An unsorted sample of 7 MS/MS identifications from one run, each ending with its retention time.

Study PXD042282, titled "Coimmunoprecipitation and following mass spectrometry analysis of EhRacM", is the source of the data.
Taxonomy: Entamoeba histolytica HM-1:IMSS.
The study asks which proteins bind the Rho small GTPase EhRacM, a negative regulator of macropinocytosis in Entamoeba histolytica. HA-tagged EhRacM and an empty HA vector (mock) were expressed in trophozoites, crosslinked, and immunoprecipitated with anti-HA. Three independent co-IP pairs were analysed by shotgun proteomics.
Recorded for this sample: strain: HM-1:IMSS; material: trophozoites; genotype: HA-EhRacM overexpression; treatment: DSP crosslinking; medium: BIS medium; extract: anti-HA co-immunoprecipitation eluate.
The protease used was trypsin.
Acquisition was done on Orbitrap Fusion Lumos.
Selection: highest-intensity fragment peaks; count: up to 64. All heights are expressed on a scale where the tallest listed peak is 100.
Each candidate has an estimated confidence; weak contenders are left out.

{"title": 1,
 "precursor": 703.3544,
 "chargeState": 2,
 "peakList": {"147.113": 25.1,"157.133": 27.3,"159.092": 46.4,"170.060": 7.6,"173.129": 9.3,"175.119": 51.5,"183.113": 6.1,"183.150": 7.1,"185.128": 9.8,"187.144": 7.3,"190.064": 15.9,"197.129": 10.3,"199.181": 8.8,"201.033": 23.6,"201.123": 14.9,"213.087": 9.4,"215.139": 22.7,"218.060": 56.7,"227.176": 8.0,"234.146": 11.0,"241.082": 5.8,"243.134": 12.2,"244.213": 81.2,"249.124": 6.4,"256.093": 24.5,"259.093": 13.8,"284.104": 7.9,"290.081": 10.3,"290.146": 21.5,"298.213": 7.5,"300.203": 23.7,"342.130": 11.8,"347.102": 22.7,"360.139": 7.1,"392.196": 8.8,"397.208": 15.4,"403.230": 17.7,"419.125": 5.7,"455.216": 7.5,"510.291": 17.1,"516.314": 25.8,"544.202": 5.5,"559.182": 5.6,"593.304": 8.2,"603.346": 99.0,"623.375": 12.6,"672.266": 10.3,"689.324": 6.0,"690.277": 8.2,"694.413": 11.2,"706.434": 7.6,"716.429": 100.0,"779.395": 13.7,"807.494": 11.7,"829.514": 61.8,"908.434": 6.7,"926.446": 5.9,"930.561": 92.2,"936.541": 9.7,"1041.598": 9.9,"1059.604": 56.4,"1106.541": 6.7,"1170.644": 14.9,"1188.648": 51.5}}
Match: GC(+57.02)EETLISLIDR, 0.99
Identified fragments: 173.129 (internal IS-CO) | 175.119 (y(1)) | 183.113 (internal IS-H2O) | 187.144 (internal TL-CO) | 190.064 (a(2)) | 197.129 (internal TL-H2O) | 199.181 (internal LI-CO) | 201.123 (internal IS) | 215.139 (internal TL) | 218.060 (b(2)) | 227.176 (internal LI) | 241.082 (internal EE-H2O) | 259.093 (internal EE) | 290.081 (internal C(+57.02)E) | 290.146 (y(2)) | 342.130 (internal EET-H2O) | 347.102 (b(3)) | 360.139 (internal EET) | 403.230 (y(3)) | 419.125 (internal C(+57.02)EE) | 516.314 (y(4)) | 559.182 (b(5)-H2O) | 603.346 (y(5)) | 672.266 (b(6)-H2O) | 690.277 (b(6)) | 716.429 (y(6)) | 829.514 (y(7)) | 930.561 (y(8)) | 1041.598 (y(9)-H2O) | 1059.604 (y(9)) | 1170.644 (y(10)-H2O) | 1188.648 (y(10))
Retention time: 76.2 min

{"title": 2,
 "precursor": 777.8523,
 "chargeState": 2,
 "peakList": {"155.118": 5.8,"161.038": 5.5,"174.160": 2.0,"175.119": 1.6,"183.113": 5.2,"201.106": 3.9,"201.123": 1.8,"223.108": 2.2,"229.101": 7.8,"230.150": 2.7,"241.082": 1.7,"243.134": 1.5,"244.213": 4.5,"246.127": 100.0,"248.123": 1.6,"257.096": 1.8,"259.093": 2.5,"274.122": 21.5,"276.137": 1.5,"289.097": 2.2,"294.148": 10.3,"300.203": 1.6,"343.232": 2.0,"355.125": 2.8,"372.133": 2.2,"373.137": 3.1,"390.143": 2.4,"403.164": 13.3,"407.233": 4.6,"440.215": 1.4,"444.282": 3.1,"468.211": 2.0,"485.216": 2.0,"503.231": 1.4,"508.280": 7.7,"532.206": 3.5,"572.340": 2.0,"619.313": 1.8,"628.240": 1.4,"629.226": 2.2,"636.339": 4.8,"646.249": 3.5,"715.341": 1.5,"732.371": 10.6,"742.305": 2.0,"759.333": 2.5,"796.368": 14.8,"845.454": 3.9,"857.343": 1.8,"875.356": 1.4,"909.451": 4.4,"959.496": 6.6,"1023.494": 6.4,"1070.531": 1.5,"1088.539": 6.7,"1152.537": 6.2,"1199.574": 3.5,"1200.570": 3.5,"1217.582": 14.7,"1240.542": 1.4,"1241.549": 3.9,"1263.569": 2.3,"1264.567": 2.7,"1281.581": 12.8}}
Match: C(+57.02)IEENIC(+57.02)QTLM(+15.99)K, 0.99
Identified fragments: 230.150 (y(2)-CH4SO) | 241.082 (internal EE-H2O) | 243.134 (internal IE) | 246.127 (a(2)) | 259.093 (internal EE) | 274.122 (b(2)) | 276.137 (y(2)-H2O) | 289.097 (internal C(+57.02)Q) | 294.148 (y(2)) | 343.232 (y(3)-CH4SO) | 355.125 (internal EEN-H2O) | 372.133 (internal C(+57.02)QT-H2O) | 373.137 (internal EEN) | 390.143 (internal C(+57.02)QT) | 403.164 (b(3)) | 407.233 (y(3)) | 444.282 (y(4)-CH4SO) | 503.231 (internal IC(+57.02)QT) | 508.280 (y(4)) | 532.206 (b(4)) | 572.340 (y(5)-CH4SO) | 619.313 (y(5)-NH3) | 628.240 (b(5)-H2O) | 629.226 (b(5)-NH3) | 636.339 (y(5)) | 646.249 (b(5)) | 732.371 (y(6)-CH4SO) | 742.305 (b(6)-NH3) | 759.333 (b(6)) | 796.368 (y(6)) | 845.454 (y(7)-CH4SO) | 909.451 (y(7)) | 959.496 (y(8)-CH4SO) | 1023.494 (y(8)) | 1088.539 (y(9)-CH4SO) | 1152.537 (y(9)) | 1217.582 (y(10)-CH4SO) | 1263.569 (y(10)-H2O) | 1264.567 (y(10)-H2O iso1) | 1281.581 (y(10))
Retention time: 56.1 min

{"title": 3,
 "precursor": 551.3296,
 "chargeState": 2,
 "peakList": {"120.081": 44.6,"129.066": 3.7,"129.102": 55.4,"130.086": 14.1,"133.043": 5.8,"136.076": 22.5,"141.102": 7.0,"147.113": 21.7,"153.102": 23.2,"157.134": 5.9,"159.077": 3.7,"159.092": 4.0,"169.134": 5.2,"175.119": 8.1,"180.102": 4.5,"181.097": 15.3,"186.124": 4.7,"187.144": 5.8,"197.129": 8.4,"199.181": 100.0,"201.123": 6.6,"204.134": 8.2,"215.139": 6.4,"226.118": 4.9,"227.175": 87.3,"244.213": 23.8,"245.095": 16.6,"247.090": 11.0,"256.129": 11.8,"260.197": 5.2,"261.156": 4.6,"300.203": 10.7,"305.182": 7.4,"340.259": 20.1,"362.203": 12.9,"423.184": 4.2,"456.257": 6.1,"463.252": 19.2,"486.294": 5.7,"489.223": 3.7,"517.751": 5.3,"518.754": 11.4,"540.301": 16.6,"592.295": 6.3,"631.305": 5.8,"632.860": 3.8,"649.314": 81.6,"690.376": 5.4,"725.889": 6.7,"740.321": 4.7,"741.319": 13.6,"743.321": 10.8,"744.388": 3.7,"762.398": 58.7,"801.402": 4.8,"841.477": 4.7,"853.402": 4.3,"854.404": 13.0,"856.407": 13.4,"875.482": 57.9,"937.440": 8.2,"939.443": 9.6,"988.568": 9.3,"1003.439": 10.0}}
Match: LLLIGETGTGK, 0.99
Identified fragments: 129.102 (y(1)-H2O) | 130.086 (y(1)-NH3) | 147.113 (y(1)) | 159.077 (internal TG) | 186.124 (y(2)-H2O) | 199.181 (a(2)) | 204.134 (y(2)) | 227.175 (b(2)) | 305.182 (y(3)) | 340.259 (b(3)) | 362.203 (y(4)) | 463.252 (y(5)) | 592.295 (y(6)) | 631.305 (y(7)-H2O) | 649.314 (y(7)) | 744.388 (y(8)-H2O) | 762.398 (y(8)) | 875.482 (y(9)) | 988.568 (y(10))
Retention time: 58.9 min

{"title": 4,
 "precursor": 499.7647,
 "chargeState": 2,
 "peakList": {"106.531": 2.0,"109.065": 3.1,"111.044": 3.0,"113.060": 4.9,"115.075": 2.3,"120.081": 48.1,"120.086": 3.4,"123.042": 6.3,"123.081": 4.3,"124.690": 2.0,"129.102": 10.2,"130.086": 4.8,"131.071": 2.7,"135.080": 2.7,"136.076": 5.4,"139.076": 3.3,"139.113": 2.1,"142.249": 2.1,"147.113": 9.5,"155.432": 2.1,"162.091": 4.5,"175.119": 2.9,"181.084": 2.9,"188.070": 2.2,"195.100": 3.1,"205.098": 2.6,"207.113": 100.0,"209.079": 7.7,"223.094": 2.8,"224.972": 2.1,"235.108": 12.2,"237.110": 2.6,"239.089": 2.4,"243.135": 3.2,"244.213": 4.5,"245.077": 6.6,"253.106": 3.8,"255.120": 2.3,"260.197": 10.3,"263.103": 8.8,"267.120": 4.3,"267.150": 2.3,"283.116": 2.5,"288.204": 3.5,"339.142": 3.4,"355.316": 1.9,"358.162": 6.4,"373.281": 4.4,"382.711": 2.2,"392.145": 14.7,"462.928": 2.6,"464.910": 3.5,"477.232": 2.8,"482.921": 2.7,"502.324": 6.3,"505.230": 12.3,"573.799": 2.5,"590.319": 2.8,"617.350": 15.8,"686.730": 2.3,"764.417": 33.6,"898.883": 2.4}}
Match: SFFDELLK, 0.99
Identified fragments: 120.081 (imm. F) | 129.102 (y(1)-H2O) | 130.086 (y(1)-NH3) | 147.113 (y(1)) | 207.113 (a(2)) | 235.108 (b(2)) | 243.135 (internal EL) | 245.077 (internal DE) | 260.197 (y(2)) | 263.103 (internal FD) | 358.162 (internal DEL) | 373.281 (y(3)) | 382.711 (y(6)++) | 392.145 (internal FDE) | 502.324 (y(4)) | 505.230 (internal FDEL) | 617.350 (y(5)) | 764.417 (y(6))
Retention time: 79.6 min

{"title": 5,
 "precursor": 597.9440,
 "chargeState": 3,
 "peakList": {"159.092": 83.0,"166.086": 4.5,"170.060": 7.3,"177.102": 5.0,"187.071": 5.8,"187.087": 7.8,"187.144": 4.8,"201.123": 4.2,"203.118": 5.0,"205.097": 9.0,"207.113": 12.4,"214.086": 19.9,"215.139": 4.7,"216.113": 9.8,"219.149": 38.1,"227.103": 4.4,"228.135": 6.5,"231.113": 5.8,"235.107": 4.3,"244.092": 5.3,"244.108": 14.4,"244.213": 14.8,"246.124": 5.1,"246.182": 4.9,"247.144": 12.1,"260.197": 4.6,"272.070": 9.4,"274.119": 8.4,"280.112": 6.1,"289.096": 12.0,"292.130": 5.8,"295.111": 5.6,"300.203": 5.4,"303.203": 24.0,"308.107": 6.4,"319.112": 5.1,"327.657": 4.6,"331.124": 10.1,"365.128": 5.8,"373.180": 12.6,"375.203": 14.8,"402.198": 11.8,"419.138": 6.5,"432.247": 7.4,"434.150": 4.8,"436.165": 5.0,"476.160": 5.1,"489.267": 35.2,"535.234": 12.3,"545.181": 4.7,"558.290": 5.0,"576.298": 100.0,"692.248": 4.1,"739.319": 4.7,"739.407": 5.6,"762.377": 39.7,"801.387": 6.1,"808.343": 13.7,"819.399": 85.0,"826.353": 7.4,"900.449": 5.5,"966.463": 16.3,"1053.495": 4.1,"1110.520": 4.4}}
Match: FVQC(+57.02)FGSFGWSGEGVK, 0.99
Identified fragments: 159.092 (imm. W) | 177.102 (internal FG-CO) | 187.071 (internal GE) | 205.097 (internal FG) | 207.113 (internal SF-CO) | 216.113 (internal GW-CO) | 219.149 (a(2)) | 228.135 (internal VQ) | 235.107 (internal SF) | 244.092 (internal GEG) | 244.108 (internal GW) | 246.124 (internal WS-CO) | 246.182 (y(2)) | 247.144 (b(2)) | 274.119 (internal WS) | 280.112 (internal C(+57.02)F-CO) | 289.096 (internal QC(+57.02)) | 292.130 (internal FGS) | 303.203 (y(3)) | 308.107 (internal C(+57.02)F) | 331.124 (internal SGEG) | 365.128 (internal C(+57.02)FG) | 373.180 (y(7)-NH3++) | 375.203 (b(3)) | 432.247 (y(4)) | 436.165 (internal QC(+57.02)F) | 489.267 (y(5)) | 535.234 (b(4)) | 558.290 (y(6)-H2O) | 576.298 (y(6)) | 739.319 (b(6)) | 762.377 (y(7)) | 801.387 (y(8)-H2O) | 808.343 (b(7)-H2O) | 819.399 (y(8)) | 826.353 (b(7)) | 966.463 (y(9)) | 1053.495 (y(10)) | 1110.520 (y(11))
Retention time: 71.9 min

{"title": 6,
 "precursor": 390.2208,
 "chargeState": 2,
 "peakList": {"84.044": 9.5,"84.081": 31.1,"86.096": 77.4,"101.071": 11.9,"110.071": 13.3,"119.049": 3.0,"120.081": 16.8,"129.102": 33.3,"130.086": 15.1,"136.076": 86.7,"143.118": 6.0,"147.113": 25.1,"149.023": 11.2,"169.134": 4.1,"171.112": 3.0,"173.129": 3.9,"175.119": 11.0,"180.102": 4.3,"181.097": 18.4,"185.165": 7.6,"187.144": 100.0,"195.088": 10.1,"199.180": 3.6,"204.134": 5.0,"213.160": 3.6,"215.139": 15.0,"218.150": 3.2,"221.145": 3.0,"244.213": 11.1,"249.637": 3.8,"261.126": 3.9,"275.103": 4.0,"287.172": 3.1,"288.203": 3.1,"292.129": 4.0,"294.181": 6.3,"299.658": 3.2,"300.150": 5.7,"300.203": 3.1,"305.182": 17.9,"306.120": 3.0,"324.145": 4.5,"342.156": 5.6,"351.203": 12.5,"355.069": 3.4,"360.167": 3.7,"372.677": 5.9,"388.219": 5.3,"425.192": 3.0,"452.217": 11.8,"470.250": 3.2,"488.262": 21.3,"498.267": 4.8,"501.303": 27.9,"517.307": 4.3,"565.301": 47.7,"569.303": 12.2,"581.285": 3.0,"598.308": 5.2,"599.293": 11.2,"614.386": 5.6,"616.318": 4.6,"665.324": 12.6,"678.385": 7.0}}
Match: TLLM(+15.99)TGK, 0.99
Identified fragments: 84.081 (imm. K-NH3) | 86.096 (imm. L/I) | 129.102 (y(1)-H2O) | 130.086 (y(1)-NH3) | 147.113 (y(1)) | 187.144 (a(2)) | 204.134 (y(2)) | 215.139 (b(2)) | 287.172 (y(3)-H2O) | 305.182 (y(3)) | 388.219 (y(4)-CH4SO) | 452.217 (y(4)) | 501.303 (y(5)-CH4SO) | 565.301 (y(5)) | 614.386 (y(6)-CH4SO) | 678.385 (y(6))
Retention time: 31.9 min

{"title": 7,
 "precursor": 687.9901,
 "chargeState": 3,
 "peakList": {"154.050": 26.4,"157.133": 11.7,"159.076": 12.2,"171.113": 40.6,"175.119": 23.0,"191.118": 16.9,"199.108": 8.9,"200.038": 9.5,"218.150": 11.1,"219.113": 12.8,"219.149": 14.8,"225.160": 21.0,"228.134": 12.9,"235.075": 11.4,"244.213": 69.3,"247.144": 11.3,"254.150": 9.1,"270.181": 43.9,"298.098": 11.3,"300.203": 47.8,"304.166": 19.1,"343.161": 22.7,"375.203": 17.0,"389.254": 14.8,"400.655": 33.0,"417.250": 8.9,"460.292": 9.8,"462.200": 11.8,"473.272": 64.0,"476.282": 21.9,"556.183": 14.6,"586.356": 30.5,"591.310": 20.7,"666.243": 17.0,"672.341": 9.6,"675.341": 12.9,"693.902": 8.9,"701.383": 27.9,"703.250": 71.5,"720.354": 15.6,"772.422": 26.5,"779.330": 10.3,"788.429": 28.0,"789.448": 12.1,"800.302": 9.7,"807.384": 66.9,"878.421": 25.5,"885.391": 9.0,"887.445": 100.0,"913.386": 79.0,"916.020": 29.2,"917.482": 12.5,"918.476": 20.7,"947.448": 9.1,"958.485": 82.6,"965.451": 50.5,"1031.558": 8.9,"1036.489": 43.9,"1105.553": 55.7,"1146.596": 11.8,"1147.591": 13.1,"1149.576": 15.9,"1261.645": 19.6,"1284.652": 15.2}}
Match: C(+57.02)HEEFPIIASASEDSTIR, 0.99
Identified fragments: 175.119 (y(1)) | 298.098 (b(2)) | 389.254 (y(3)) | 400.655 (b(6)++) | 476.282 (y(4)) | 556.183 (b(4)) | 591.310 (y(5)) | 703.250 (b(5)) | 720.354 (y(6)) | 800.302 (b(6)) | 807.384 (y(7)) | 878.421 (y(8)) | 885.391 (a(7)) | 913.386 (b(7)) | 947.448 (y(9)-H2O) | 965.451 (y(9)) | 1036.489 (y(10)) | 1149.576 (y(11))
Another precursor seems to contribute: IGVFANADLPSAAK (2+, m/z 687.38): 171.113 (b(2)) | 218.150 (y(2)) | 270.181 (b(3)) | 417.250 (b(4)) | 473.272 (y(5)) | 586.356 (y(6)) | 701.383 (y(7)) | 772.422 (y(8))
Retention time: 63.0 min